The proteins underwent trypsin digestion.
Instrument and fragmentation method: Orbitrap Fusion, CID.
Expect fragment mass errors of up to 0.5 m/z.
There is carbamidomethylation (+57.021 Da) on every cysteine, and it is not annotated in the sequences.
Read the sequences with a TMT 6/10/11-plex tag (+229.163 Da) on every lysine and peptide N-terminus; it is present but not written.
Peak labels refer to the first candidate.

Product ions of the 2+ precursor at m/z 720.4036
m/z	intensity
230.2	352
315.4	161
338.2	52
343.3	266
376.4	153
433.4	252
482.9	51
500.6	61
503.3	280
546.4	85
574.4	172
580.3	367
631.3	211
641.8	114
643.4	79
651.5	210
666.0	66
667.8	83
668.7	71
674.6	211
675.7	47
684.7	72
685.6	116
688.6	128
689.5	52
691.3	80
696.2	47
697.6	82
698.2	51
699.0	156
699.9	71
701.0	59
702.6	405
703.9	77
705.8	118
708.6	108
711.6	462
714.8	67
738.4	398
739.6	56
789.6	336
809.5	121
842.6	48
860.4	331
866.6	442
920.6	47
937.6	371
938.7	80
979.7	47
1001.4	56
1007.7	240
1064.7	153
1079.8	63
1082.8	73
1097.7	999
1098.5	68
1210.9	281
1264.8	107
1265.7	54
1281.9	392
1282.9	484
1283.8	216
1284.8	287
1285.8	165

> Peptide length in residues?
10 amino acid residues.

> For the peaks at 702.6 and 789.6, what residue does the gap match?
Delta = 87.0; match: serine (S) (residue mass 87.0).

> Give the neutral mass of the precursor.
Computed: 1438.793 Da. Method: (m/z − 1.00728) × 2.

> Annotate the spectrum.
m/z 315.4: a(1)
m/z 343.3: b(1)
m/z 376.4: y(1)
m/z 433.4: y(2)
m/z 503.3: b(2)
m/z 546.4: a(3)
m/z 574.4: b(3)
m/z 580.3: y(3)
m/z 631.3: b(4)
m/z 651.5: y(4)
m/z 674.6: a(5)
m/z 702.6: b(5)
m/z 711.6: parent-H2O^2
m/z 738.4: y(5)
m/z 739.6: y(5) M+1
m/z 789.6: b(6)
m/z 809.5: y(6)
m/z 842.6: b(7)-H2O
m/z 860.4: b(7)
m/z 866.6: y(7)
m/z 920.6: y(8)-NH3
m/z 937.6: y(8)
m/z 938.7: y(8) M+1
m/z 979.7: a(8)
m/z 1007.7: b(8)
m/z 1064.7: b(9)
m/z 1079.8: y(9)-H2O
m/z 1097.7: y(9)
m/z 1098.5: y(9) M+1

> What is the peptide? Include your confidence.
ICAGASAFGK
Probability: 99%

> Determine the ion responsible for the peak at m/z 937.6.
Ion: y(8). m/z: 937.6. Corresponds to the last 8 residues (AGASAFGK), charge 1+.

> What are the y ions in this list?
y1, y2, y3, y4, y5, y6, y7, y8 and y9.